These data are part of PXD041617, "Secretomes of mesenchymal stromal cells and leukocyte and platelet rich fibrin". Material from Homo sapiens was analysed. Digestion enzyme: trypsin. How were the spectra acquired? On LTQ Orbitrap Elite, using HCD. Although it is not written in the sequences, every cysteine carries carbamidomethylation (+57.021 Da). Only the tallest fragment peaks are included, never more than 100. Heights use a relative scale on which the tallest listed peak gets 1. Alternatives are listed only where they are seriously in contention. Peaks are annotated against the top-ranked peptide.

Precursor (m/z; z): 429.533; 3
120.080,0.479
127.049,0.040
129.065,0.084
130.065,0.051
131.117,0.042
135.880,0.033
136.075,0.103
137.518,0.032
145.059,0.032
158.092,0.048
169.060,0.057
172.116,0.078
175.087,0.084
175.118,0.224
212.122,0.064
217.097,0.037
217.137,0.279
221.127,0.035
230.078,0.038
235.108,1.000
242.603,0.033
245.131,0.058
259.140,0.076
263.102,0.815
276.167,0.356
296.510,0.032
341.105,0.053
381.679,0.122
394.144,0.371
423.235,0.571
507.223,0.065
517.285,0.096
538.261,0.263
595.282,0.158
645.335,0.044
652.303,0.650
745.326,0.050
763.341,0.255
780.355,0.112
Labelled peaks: 235.11 = a2 | 263.10 = b2 | 652.30 = y6 | 423.24 = y3 | 120.08 = imm. F | 394.14 = b3 | 276.17 = y2 | 217.14 = int MI-CO | 538.26 = y4 | 763.34 = y7-NH3 | 175.12 = y1 | 595.28 = y5 | 381.68 = y7-H2O²⁺ | 780.36 = y7 | 259.14 = y2-NH3 | 507.22 = b4 | 212.12 = y3²⁺ | 245.13 = int MI | 158.09 = y1-NH3 | 230.08 = int GGD
Sequences that fit:
#1 DFMIQGGDFTR [0.99]
Mods: none
Molecular formula: C56H83N15O18S
Calculated mass: 1285.5761 Da
Matched intensity: 86%
Bonds covered: 9 of 10
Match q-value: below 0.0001
Order not fixed by the main ion series: D1-F2